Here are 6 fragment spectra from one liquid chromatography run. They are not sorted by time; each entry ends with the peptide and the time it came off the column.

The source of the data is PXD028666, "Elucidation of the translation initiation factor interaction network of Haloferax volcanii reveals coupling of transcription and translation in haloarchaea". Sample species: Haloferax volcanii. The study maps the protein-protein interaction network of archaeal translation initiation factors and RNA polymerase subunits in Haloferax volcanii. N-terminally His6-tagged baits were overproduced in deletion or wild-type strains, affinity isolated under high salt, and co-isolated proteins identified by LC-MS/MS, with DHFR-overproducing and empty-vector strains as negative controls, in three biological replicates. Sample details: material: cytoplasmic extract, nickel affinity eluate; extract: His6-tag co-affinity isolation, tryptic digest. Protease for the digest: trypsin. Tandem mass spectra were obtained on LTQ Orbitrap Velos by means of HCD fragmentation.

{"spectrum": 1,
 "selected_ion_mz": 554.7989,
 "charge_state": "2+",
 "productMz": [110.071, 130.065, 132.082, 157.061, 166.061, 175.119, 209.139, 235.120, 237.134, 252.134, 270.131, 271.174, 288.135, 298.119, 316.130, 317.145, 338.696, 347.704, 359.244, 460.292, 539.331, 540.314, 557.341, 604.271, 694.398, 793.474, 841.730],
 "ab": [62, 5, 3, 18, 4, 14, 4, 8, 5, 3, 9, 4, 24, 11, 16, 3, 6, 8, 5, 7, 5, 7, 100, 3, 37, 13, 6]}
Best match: EWVHPTAIR (very high)
Matched peaks:
  110.071 imm. H
  175.119 y(1)
  209.139 int(VH-CO)
  235.120 int(HP)
  237.134 int(VH)
  271.174 y(2)-NH3
  288.135 a(2)
  298.119 b(2)-H2O
  316.130 b(2)
  338.696 y(6)-H2O++
  347.704 y(6)++
  359.244 y(3)
  460.292 y(4)
  539.331 y(5)-H2O
  540.314 y(5)-NH3
  557.341 y(5)
  694.398 y(6)
  793.474 y(7)
Recorded at 93.6 min

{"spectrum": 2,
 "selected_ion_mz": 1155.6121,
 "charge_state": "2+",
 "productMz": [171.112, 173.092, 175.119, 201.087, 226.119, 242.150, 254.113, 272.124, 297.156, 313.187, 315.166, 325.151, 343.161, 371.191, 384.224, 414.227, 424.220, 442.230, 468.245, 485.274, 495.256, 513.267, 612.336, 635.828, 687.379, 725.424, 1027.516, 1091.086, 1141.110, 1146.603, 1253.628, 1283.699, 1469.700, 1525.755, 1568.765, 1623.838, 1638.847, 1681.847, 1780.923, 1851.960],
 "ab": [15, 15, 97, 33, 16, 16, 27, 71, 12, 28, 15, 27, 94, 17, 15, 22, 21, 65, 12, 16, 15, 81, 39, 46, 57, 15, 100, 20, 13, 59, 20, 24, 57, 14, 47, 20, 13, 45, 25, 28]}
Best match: EAAAVAVLVSESRPGGEGVGVAER (high)
Matched peaks:
  171.112 int(AV)
  173.092 a(2)
  175.119 y(1)
  201.087 b(2)
  242.150 int(AAV)
  254.113 b(3)-H2O
  272.124 b(3)
  313.187 int(AAAV)
  315.166 a(4)
  325.151 b(4)-H2O
  343.161 b(4)
  424.220 b(5)-H2O
  442.230 b(5)
  485.274 a(6)
  495.256 b(6)-H2O
  513.267 b(6)
  612.336 b(7)
  635.828 y(13)++
  687.379 y(7)
  725.424 b(8)
  1027.516 y(11)
  1091.086 y(23)++
  1146.603 parent-H2O++
  1253.628 y(13)-NH3
  1283.699 b(13)
  1469.700 y(15)-NH3
  1568.765 y(16)-NH3
  1623.838 b(17)
  1681.847 y(17)-NH3
  1780.923 y(18)-NH3
  1851.960 y(19)-NH3
Recorded at 145.8 min

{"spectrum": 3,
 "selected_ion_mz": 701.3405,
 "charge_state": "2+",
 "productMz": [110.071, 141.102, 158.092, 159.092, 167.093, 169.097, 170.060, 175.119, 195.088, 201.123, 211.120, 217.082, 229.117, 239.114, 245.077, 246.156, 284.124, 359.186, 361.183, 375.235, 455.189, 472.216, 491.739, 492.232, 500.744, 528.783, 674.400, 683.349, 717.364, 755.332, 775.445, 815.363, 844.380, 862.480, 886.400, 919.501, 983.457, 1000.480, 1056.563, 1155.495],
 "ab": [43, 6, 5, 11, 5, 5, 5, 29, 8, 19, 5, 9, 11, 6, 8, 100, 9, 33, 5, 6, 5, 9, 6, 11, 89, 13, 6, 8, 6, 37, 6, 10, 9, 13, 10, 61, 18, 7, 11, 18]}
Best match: DETHGSTWISLR (very high)
Matched peaks:
  110.071 imm. H
  158.092 y(1)-NH3
  159.092 imm. W
  175.119 y(1)
  217.082 a(2)
  245.077 b(2)
  375.235 y(3)
  528.783 y(9)++
  674.400 y(5)
  775.445 y(6)
  862.480 y(7)
  919.501 y(8)
  1056.563 y(9)
Recorded at 63.4 min

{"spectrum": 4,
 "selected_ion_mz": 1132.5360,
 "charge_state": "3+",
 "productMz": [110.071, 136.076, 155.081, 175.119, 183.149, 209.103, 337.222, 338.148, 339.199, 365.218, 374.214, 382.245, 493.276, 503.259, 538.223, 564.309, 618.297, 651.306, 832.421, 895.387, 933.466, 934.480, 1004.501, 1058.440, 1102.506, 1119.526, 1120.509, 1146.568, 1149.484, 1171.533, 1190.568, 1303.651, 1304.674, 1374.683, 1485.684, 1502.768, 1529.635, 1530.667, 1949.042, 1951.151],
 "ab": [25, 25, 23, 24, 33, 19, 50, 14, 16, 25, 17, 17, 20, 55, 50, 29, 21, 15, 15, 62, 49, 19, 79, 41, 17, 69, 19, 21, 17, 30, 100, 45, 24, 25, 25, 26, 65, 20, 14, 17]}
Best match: HAEAELEDYLGDADPGPIQALAN(+0.98)ATTLDEAQR (very high)
Matched peaks:
  110.071 imm. H
  136.076 imm. Y
  155.081 int(PG)
  175.119 y(1)
  209.103 b(2)
  338.148 b(3)
  365.218 int(PGPI)
  374.214 y(3)
  493.276 int(PGPIQ)
  503.259 y(4)
  538.223 b(5)
  651.306 b(6)
  832.421 y(7)
  895.387 b(8)
  933.466 y(8)
  1004.501 y(9)
  1058.440 b(9)
  1102.506 y(10)-NH3
  1119.526 y(10)
  1171.533 b(10)
  1190.568 y(11)
  1303.651 y(12)
  1374.683 y(13)
  1485.684 y(28)-NH3++
  1502.768 y(14)
  1529.635 b(14)
Recorded at 118.9 min

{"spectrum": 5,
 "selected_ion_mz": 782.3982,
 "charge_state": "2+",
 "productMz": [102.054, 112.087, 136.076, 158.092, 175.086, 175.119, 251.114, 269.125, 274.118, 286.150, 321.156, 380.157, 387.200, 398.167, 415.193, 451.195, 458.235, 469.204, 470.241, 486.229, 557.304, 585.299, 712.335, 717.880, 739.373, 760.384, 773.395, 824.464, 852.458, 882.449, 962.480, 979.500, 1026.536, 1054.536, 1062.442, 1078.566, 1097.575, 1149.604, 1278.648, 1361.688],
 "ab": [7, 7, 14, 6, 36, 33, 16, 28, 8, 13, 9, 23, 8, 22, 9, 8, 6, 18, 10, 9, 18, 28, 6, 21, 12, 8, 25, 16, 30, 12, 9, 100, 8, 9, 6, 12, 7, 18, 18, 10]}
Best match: EREAVPGLW(+15.99)ATYR (high)
Matched peaks:
  102.054 a(1)
  112.087 imm. R-NH3
  136.076 imm. Y
  158.092 y(1)-NH3
  175.119 y(1)
  269.125 b(2)-NH3
  274.118 int(W(+15.99)A)
  286.150 b(2)
  321.156 y(2)-NH3
  387.200 a(3)
  398.167 b(3)-NH3
  415.193 b(3)
  458.235 a(4)
  469.204 b(4)-NH3
  470.241 int(PGLW(+15.99))
  486.229 b(4)
  557.304 a(5)
  585.299 b(5)
  712.335 y(5)
  717.880 y(12)++
  739.373 b(7)
  773.395 parent-H2O++
  824.464 a(8)
  852.458 b(8)
  882.449 y(7)
  962.480 y(8)-NH3
  979.500 y(8)
  1026.536 a(9)
  1054.536 b(9)
  1078.566 y(9)
  1149.604 y(10)
  1278.648 y(11)
Recorded at 61.2 min

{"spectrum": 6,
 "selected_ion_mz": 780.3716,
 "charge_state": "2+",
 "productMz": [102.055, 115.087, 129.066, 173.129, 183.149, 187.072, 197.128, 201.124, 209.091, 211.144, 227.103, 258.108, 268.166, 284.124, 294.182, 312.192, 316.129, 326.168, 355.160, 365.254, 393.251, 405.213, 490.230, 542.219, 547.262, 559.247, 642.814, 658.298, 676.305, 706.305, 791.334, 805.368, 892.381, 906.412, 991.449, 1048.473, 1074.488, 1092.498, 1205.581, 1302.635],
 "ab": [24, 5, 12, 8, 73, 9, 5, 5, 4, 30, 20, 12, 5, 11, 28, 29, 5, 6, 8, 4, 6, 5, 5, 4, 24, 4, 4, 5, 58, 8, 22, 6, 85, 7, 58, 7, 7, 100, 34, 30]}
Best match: AGEPLTVTDEGREW (very high)
Matched peaks:
  102.055 imm. E
  129.066 b(2)
  173.129 int(TV-CO)
  183.149 int(PL-CO)
  187.072 int(GE)
  201.124 int(TV)
  209.091 int(EP-H2O)
  211.144 int(PL)
  227.103 int(EP)
  258.108 b(3)
  284.124 int(GEP)
  294.182 int(PLT-H2O)
  312.192 int(PLT)
  316.129 y(2)-H2O
  355.160 b(4)
  547.262 y(4)
  642.814 y(11)-H2O++
  658.298 y(5)-H2O
  676.305 y(5)
  791.334 y(6)
  892.381 y(7)
  991.449 y(8)
  1074.488 y(9)-H2O
  1092.498 y(9)
  1205.581 y(10)
  1302.635 y(11)
Recorded at 71.4 min